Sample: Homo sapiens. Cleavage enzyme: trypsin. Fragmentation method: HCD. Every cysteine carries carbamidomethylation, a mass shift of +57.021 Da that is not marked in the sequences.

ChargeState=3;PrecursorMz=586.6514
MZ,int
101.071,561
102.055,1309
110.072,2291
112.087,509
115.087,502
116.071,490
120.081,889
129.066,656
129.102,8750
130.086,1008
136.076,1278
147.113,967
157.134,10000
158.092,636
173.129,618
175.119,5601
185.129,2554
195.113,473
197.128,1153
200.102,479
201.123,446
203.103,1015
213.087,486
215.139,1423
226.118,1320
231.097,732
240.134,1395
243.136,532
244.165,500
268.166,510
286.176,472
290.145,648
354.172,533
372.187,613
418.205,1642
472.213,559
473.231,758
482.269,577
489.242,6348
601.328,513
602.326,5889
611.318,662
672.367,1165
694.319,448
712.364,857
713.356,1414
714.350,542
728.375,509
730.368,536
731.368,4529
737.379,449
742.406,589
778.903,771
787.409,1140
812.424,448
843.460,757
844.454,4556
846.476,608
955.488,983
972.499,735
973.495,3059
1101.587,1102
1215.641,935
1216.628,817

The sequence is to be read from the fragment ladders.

In neutral form, the 3+ precursor at m/z 586.6514 has a mass of 1756.932 Da.

The y series is read from the C-terminus and starts from water plus a proton (19.018):
y1 175.119: +156.101 = R
y2 290.145: +115.026 = D
y3 418.205: +128.060 = Q
y4 489.242: +71.037 = A
y5 602.326: +113.084 = L/I
y6 731.368: +129.042 = E
y7 844.454: +113.086 = L/I
y8 973.495: +129.041 = E
y9 1101.587: +128.092 = K
y10 1215.641: +114.054 = N
Remainder from the last y ion to MH+: 542.30 = an open gap

b series read N-terminus first; origin at a proton (1.007):
b2 185.129: +184.122 = a gap that may be A + L/I (this step gives no order)
b3 286.176: +101.047 = T

Between the cleavages of b 286.176 and y 1215.641, by the precursor mass: 257.13 = a gap that may be A + W, or E + K, or R + T (this step gives no order)

The steps fix <184.122>T<257.13>NKELELAQDR, where a mass stands for residues that they leave open. Leu and Ile weigh the same, so both are written L.

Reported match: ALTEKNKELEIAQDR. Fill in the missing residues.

184.122 = AL (calculated 184.121)
257.13 = EK (calculated 257.138)
Whole peptide: calculated 1756.932 Da, measured 1756.932.

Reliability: 99%
Fragment ions: 175.119 y1, 290.145 y2, 418.205 y3, 489.242 y4, 602.326 y5, 731.368 y6, 844.454 y7, 973.495 y8, 1101.587 y9, 1215.641 y10, 672.367 y11(2+), 787.409 y13(2+), 185.129 b2, 286.176 b3, 158.092 y1-NH3, 472.213 y4-NH3, 713.356 y6-H2O, 955.488 y8-H2O, 728.375 y12-NH3(2+), 778.903 y13-NH3(2+), 268.166 b3-H2O, 157.134 a2, 197.128 internal-LT-H2O, 200.102 internal-AQ, 203.103 internal-TE-CO, 213.087 internal-TE-H2O, 215.139 internal-LT, 231.097 internal-TE, 243.136 internal-EL, 372.187 internal-EKN, 101.071 imm Q, 102.055 imm E, 112.087 imm R-NH3